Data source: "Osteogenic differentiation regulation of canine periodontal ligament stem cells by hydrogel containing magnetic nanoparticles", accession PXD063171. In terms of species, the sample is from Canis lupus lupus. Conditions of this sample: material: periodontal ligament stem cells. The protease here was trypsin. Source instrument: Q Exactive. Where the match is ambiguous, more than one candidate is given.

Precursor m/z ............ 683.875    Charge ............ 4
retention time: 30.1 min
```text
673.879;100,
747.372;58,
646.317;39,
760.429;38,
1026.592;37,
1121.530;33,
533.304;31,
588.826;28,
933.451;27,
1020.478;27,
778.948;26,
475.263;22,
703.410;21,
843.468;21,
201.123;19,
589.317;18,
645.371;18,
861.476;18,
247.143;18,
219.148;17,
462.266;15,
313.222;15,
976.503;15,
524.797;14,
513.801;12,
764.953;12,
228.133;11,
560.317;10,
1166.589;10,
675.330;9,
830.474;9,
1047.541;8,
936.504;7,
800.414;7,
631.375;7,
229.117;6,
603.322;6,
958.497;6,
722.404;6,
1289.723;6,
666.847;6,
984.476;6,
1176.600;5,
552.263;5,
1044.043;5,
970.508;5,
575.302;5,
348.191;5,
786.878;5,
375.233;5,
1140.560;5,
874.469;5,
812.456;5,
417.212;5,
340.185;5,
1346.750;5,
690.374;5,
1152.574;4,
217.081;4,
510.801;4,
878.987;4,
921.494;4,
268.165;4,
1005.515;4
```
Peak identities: 201.123: internal TV, 217.081: internal DT, 228.133: internal VAG, 268.165: internal LGP, 340.185: internal PLE, 375.233: y3, 462.266: y4, 475.263: b8^2+, 524.797: b9^2+, 533.304: y5, 560.317: b10^2+, 588.826: b11^2+, 645.371: b12^2+, 673.879: b13^2+, 703.410: y7, 722.404: b14^2+, 760.429: y8, 778.948: b15^2+, 812.456: b7, 843.468: b16^2+, 861.476: y9, 878.987: b17^2+, 936.504: b18^2+, 958.497: y10-H2O, 976.503: y10, 1044.043: b21^2+, 1047.541: y11, 1289.723: b12, 1346.750: b13
Proposed peptide: RLATLQEHVAGLGPLEADTGGLASTVR
Confidence: 0.99
PTMs: none; Calculated mass: 2731.4617 Da; Matched intensity: 52%; Bonds covered: 18 of 26; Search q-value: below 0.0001